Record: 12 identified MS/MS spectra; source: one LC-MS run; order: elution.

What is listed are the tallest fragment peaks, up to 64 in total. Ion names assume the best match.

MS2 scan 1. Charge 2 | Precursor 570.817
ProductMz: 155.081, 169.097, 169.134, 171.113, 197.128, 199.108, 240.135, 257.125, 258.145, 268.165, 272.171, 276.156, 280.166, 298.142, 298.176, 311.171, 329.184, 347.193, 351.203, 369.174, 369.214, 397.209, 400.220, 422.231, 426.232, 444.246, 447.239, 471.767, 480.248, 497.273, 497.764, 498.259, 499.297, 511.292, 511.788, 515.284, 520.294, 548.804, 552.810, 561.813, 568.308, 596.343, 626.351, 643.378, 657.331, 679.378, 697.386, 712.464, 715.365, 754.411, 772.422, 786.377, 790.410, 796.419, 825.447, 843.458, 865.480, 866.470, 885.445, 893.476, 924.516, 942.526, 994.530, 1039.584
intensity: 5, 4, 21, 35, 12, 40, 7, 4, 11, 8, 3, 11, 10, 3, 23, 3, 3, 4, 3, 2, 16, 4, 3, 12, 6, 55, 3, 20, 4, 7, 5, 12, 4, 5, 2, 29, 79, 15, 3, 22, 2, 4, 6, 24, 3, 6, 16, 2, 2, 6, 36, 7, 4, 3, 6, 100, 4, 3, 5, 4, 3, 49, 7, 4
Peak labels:
y(2): 276.156
y(3): 347.193
y(4): 444.246
y(5): 515.284
y(5)++: 258.145
y(6): 643.378
y(7): 772.422
y(8): 843.458
y(8)++: 422.231
y(9): 942.526
y(9)++: 471.767
y(10): 1039.584
y(10)++: 520.294
b(2): 199.108
b(3): 298.176
b(4): 369.214
b(5): 498.259
b(6): 626.351
b(7): 697.386
b(9): 865.480
b(10): 994.530
b(10)++: 497.764
y(3)-H2O: 329.184
y(4)-H2O: 426.232
y(5)-H2O: 497.273
y(7)-H2O: 754.411
y(8)-H2O: 825.447
y(9)-H2O: 924.516
y(10)-H2O++: 511.292
b(3)-H2O: 280.166
b(4)-H2O: 351.203
b(5)-H2O: 480.248
b(7)-H2O: 679.378
a(2): 171.113
precursor-H2O++: 561.813
int AP: 169.097
int PV-CO: 169.134
int PV: 197.128
int APA: 240.135
int PVA: 268.165
int PAE: 298.142
int APAE: 369.174
int PVAE: 397.209
int AEKA: 400.220
int PVAEKA: 596.343
Sequence: TPVAEKAPAEK 99%

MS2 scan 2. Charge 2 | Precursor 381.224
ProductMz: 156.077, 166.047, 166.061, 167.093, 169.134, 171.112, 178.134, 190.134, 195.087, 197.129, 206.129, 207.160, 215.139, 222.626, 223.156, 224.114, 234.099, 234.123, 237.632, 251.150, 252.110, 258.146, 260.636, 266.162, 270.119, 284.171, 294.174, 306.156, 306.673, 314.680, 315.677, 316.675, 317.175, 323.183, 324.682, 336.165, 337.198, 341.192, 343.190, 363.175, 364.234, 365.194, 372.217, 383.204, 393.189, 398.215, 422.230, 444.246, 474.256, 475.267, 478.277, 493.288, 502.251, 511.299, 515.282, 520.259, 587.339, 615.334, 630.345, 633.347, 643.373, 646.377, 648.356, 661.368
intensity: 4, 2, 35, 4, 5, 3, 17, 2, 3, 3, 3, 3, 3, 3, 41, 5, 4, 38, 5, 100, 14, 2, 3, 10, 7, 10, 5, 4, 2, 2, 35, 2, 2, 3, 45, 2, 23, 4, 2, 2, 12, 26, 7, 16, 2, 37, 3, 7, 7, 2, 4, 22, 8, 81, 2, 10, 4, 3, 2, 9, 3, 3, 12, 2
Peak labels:
y(2): 284.171
y(3): 341.192
y(4): 398.215
y(5): 511.299
y(6): 648.356
y(6)++: 324.682
b(2): 251.150
b(3): 364.234
b(5): 478.277
b(6): 615.334
y(2)-H2O: 266.162
y(3)-H2O: 323.183
a(2): 223.156
a(6): 587.339
precursor-H2O++: 372.217
int GH-CO: 167.093
int IG: 171.112
int GH: 195.087
int GGH: 252.110
int HIGG: 365.194
Sequence: LHIGGHK 99%

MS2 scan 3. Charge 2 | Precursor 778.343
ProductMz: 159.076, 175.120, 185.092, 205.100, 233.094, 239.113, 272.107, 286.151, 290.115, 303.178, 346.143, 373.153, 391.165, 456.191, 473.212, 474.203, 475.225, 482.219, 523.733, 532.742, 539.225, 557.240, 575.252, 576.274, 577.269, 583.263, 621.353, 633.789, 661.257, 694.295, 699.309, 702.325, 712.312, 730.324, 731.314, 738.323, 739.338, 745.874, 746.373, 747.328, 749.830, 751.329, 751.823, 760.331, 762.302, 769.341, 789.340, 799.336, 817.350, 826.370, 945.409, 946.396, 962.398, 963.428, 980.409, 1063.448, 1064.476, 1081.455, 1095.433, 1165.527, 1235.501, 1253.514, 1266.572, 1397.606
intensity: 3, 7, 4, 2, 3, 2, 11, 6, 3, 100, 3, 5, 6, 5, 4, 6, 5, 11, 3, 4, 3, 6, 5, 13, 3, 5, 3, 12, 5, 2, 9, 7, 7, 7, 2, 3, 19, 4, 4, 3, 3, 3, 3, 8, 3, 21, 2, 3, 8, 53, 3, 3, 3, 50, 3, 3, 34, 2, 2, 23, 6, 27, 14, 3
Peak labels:
y(1): 175.120
y(2): 303.178
y(4): 475.225
y(5): 576.274
y(6): 739.338
y(7): 826.370
y(8): 963.428
y(8)++: 482.219
y(9): 1064.476
y(9)++: 532.742
y(10): 1165.527
y(10)++: 583.263
y(11): 1266.572
y(11)++: 633.789
y(12): 1397.606
y(12)++: 699.309
y(13)++: 749.830
b(2): 159.076
b(3): 290.115
b(4): 391.165
b(7): 730.324
b(8): 817.350
b(9): 980.409
b(10): 1081.455
b(12): 1253.514
y(2)-NH3: 286.151
y(8)-H2O: 945.409
y(8)-NH3: 946.396
y(8)-H2O++: 473.212
y(9)-H2O++: 523.733
b(3)-H2O: 272.107
b(4)-H2O: 373.153
b(5)-H2O: 474.203
b(6)-H2O: 575.252
b(7)-H2O: 712.312
b(8)-H2O: 799.336
b(9)-H2O: 962.398
b(10)-H2O: 1063.448
b(12)-H2O: 1235.501
a(7): 702.325
precursor-H2O++: 769.341
int TM-CO: 205.100
int TM: 233.094
int TH: 239.113
Sequence: GTMTTTHSYTGDQR 99%

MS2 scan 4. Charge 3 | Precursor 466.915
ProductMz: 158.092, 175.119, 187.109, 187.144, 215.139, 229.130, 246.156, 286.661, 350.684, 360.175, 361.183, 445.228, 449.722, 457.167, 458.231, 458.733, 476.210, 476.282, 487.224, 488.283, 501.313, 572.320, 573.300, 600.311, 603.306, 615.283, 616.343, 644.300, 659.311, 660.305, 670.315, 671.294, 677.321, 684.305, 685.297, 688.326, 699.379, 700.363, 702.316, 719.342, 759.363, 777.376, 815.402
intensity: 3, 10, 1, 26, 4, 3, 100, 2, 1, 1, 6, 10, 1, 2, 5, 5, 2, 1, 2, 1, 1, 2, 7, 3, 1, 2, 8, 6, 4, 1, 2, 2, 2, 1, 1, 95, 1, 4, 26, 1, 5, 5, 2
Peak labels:
y(5): 488.283
y(6): 603.306
y(7): 700.363
y(7)++: 350.684
b(4): 487.224
b(5): 600.311
b(6): 699.379
a(5): 572.320
Sequence: SENRIVPDGVNAK 90%

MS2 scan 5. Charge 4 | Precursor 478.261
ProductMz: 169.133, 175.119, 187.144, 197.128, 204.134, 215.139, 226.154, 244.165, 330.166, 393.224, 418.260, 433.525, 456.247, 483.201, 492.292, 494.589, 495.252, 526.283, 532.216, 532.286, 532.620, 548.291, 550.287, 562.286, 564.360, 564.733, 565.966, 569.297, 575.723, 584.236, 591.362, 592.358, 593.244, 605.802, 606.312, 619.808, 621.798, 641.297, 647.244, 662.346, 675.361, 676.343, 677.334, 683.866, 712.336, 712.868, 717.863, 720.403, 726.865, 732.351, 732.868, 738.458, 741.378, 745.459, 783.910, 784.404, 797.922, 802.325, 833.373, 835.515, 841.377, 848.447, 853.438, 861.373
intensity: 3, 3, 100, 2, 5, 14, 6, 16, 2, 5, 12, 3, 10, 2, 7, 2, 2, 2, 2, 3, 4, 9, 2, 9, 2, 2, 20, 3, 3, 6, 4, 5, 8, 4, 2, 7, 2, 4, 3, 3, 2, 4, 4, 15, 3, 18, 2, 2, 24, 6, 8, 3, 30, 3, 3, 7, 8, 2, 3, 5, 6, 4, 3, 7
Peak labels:
y(2): 244.165
y(7): 738.458
y(8): 835.515
y(8)++: 418.260
y(12)++: 683.866
y(12)+++: 456.247
y(13)++: 741.378
y(13)+++: 494.589
y(14)++: 797.922
y(14)+++: 532.286
y(15)++: 848.447
y(15)+++: 565.966
b(2): 215.139
y(2)-H2O: 226.154
y(13)-NH3++: 732.868
b(2)-H2O: 197.128
b(5)-H2O: 526.283
a(2): 187.144
int TID: 330.166
int MRDE: 532.216
int PGARPI: 592.358
y(14)+++ 13C: 532.620
Sequence: TLTIDMRDEPGARPIPK 90%

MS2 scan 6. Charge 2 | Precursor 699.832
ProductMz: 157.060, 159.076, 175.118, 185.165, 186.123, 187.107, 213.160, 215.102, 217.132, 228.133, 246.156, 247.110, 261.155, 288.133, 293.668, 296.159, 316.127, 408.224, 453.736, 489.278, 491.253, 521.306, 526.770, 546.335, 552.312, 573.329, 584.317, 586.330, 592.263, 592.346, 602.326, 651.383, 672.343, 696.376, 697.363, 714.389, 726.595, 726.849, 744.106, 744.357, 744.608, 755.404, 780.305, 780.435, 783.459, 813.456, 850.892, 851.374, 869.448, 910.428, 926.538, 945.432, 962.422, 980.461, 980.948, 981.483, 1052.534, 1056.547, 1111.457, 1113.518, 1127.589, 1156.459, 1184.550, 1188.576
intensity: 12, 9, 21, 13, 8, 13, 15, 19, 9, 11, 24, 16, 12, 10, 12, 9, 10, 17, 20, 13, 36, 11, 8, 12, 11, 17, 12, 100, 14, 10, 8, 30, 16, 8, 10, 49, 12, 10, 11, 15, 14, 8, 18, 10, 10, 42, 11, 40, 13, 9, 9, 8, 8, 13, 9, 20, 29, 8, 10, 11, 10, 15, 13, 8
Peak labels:
y(3): 261.155
y(4): 408.224
y(5): 521.306
y(6): 592.346
y(7): 755.404
y(8): 869.448
y(10): 1113.518
y(11): 1184.550
b(2): 215.102
y(2)-H2O: 186.123
a(2): 187.107
Sequence: VDADENYALFGGK 90%

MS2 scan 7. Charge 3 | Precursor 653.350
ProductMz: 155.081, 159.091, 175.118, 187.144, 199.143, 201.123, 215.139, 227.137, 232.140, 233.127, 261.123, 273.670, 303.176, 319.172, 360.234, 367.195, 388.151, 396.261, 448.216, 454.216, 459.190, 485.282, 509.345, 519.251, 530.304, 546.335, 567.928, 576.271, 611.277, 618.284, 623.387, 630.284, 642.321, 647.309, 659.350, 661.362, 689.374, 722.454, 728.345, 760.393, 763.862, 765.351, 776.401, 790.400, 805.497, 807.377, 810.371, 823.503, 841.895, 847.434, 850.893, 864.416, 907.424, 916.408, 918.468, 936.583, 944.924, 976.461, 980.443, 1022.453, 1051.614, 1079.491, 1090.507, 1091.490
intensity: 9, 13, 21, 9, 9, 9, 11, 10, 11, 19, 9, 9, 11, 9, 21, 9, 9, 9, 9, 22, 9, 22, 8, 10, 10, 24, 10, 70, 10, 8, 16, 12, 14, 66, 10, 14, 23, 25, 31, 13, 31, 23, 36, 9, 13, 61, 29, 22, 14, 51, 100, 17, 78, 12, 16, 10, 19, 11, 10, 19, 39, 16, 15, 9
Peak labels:
y(1): 175.118
y(2): 232.140
y(3): 319.172
y(4): 448.216
y(5): 519.251
y(6): 576.271
y(7): 647.309
y(8): 810.371
y(9): 907.424
y(9)++: 454.216
y(10): 1022.453
b(4): 396.261
b(5): 509.345
b(6): 623.387
b(7): 722.454
b(8): 823.503
b(9): 936.583
b(10): 1051.614
y(7)-NH3: 630.284
b(8)-H2O: 805.497
Sequence: KPAVINVTIDPYAGAESGR 99%

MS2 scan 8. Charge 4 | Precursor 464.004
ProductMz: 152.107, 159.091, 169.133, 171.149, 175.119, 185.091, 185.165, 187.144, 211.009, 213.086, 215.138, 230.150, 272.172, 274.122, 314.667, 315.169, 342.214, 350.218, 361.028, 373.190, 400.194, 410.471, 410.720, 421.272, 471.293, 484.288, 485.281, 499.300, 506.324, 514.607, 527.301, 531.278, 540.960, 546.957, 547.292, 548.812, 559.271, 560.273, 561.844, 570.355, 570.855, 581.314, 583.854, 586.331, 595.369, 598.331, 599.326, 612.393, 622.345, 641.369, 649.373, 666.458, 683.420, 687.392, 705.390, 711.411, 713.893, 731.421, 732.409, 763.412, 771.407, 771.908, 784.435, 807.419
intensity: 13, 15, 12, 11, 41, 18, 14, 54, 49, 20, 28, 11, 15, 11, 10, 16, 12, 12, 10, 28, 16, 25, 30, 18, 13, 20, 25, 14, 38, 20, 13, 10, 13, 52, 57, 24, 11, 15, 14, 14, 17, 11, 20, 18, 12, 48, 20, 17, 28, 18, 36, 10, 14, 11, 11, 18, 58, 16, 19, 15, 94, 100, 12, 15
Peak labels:
y(1): 175.119
y(5): 586.331
y(7): 784.435
y(10)++: 583.854
y(11)++: 649.373
y(12)++: 713.893
y(13)++: 771.407
y(13)+++: 514.607
y(14)+++: 546.957
y(14)++++: 410.471
b(2): 215.138
a(2): 187.144
y(14)++++ 13C: 410.720
y(14)+++ 13C: 547.292
y(13)++ 13C: 771.908
Sequence: LTPDEMLRLPTGPKER 99%

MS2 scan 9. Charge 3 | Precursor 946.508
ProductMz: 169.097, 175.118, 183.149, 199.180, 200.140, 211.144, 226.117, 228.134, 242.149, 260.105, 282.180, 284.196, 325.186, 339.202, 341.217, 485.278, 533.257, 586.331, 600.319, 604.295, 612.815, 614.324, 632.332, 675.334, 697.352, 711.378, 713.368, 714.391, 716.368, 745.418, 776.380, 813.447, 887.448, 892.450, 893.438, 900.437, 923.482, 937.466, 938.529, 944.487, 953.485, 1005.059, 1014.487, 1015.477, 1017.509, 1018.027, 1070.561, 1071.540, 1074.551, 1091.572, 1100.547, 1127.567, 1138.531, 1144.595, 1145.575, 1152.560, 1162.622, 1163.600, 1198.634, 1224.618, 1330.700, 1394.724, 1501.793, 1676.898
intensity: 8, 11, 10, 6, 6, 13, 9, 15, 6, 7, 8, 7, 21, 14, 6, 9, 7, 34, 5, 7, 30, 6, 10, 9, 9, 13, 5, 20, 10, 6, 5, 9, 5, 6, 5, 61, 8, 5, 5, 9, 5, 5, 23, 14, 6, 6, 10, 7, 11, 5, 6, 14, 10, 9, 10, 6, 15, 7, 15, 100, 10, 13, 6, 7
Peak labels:
y(5): 533.257
y(6): 604.295
y(7): 675.334
y(9): 900.437
y(10): 1014.487
y(11): 1127.567
y(12): 1224.618
y(12)++: 612.815
y(14): 1394.724
b(11): 1091.572
b(12): 1162.622
b(14): 1330.700
b(3)-H2O: 226.117
b(11)-NH3: 1074.551
b(12)-H2O: 1144.595
b(12)-NH3: 1145.575
int AP: 169.097
int LP-CO: 183.149
int LN-CO: 200.140
int LP: 211.144
int LN: 228.134
int ALG: 242.149
int LAP: 282.180
int LGL: 284.196
int PLN: 325.186
int PALG: 339.202
Sequence: GSVGYVLNSTLAPALGLPLNPQAAAEGEK 90%

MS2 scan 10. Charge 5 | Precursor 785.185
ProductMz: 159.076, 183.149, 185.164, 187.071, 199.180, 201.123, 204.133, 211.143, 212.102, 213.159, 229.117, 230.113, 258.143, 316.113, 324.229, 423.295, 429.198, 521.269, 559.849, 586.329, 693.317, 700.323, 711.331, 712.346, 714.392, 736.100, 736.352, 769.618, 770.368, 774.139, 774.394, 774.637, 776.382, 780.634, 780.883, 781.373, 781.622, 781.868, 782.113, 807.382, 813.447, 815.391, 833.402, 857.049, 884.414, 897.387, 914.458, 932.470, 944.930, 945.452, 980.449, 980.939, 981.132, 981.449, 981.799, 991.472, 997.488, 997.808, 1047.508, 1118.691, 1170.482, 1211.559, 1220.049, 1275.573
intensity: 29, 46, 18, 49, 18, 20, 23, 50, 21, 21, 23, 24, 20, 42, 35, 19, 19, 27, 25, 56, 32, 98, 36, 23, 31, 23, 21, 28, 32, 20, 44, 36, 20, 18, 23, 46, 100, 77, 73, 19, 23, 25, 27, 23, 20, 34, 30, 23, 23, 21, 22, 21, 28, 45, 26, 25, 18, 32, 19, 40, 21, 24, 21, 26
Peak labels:
y(2): 204.133
y(7): 711.331
y(9): 897.387
y(12): 1170.482
y(24)++: 1220.049
y(29)+++: 997.488
b(2): 187.071
b(3): 316.113
b(4): 429.198
b(8): 833.402
b(9): 932.470
y(5)-H2O: 521.269
y(7)-H2O: 693.317
y(16)-H2O++: 807.382
y(24)-NH3++: 1211.559
y(25)-H2O++: 1275.573
b(8)-H2O: 815.391
b(9)-H2O: 914.458
a(2): 159.076
int TGV: 258.143
int PIL: 324.229
int VPIL: 423.295
Sequence: GEELFTGVVPILVELDGDVNGHKFSVSGEGEGDATYGK 90%

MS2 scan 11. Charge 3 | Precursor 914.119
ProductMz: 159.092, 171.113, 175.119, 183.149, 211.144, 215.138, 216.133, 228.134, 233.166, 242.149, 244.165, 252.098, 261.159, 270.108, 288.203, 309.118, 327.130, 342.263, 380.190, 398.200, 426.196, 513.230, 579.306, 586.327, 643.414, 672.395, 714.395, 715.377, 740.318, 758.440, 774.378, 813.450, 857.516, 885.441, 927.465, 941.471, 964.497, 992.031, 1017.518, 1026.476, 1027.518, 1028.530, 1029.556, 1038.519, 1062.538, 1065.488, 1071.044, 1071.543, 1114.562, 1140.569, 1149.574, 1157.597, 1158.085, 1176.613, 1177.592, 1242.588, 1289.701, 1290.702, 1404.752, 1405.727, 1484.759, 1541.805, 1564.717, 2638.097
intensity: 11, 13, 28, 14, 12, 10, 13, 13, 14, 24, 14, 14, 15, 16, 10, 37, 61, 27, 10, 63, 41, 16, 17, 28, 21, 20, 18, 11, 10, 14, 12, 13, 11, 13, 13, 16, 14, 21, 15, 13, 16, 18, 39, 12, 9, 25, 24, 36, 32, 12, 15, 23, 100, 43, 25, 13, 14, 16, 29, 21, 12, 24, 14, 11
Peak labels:
y(1): 175.119
y(2): 288.203
y(5): 643.414
y(6): 758.440
y(7): 857.516
y(9): 1029.556
y(10): 1176.613
y(11): 1289.701
y(12): 1404.752
y(13): 1541.805
y(18)++: 1027.518
y(19)++: 1071.044
y(20)++: 1114.562
y(21)++: 1158.085
b(3): 270.108
b(4): 327.130
b(5): 426.196
b(6): 513.230
b(16): 1564.717
y(19)-NH3++: 1062.538
y(21)-NH3++: 1149.574
b(3)-H2O: 252.098
b(4)-H2O: 309.118
b(9)-H2O: 740.318
a(5): 398.200
int IF-CO: 233.166
int LQ: 242.149
int IF: 261.159
y(19)++ 13C: 1071.543
y(11) 13C: 1290.702
Sequence: [Gln->pyro-Glu]-QASGVSSSALQEAHDIFGDVDELLLR 99%

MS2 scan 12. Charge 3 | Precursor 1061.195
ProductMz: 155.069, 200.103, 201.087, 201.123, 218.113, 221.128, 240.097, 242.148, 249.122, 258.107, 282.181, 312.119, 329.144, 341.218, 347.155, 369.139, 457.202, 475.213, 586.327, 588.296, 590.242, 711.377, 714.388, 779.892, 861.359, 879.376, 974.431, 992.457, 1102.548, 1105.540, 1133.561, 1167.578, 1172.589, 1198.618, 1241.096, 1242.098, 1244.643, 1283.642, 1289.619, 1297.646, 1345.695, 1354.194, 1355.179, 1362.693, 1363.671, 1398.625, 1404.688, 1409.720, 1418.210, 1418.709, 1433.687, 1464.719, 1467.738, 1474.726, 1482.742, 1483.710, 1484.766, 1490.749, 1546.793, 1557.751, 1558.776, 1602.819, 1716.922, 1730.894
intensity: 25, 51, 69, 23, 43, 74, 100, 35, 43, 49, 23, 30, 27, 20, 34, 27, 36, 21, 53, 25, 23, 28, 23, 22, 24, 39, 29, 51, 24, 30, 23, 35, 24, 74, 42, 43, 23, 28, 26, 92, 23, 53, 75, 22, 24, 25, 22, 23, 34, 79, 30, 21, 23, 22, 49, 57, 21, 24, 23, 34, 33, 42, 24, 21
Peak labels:
y(2): 218.113
y(3): 347.155
y(4): 475.213
y(5): 588.296
b(2): 249.122
b(8): 879.376
b(9): 992.457
b(10): 1105.540
b(12): 1362.693
b(14): 1546.793
b(20)++: 1167.578
b(21)++: 1241.096
b(22)++: 1297.646
b(23)++: 1354.194
b(24)++: 1418.210
b(25)++: 1482.742
y(2)-H2O: 200.103
y(2)-NH3: 201.087
y(3)-H2O: 329.144
y(4)-H2O: 457.202
y(9)-NH3: 1102.548
b(5)-H2O: 590.242
b(8)-H2O: 861.359
b(9)-H2O: 974.431
b(24)-NH3++: 1409.720
a(2): 221.128
int QE-H2O: 240.097
int IQ: 242.148
int QE: 258.107
b(24)++ 13C: 1418.709
Sequence: TFTEEAEALLKEAIQEQMDRFILQEQA 90%

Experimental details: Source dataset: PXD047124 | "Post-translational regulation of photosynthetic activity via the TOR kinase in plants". Sample species: Nicotiana benthamiana. Sample conditions: material: leaf; treatment: vehicle (DMSO). Digestion protease: trypsin. Acquisition: HCD on Q Exactive.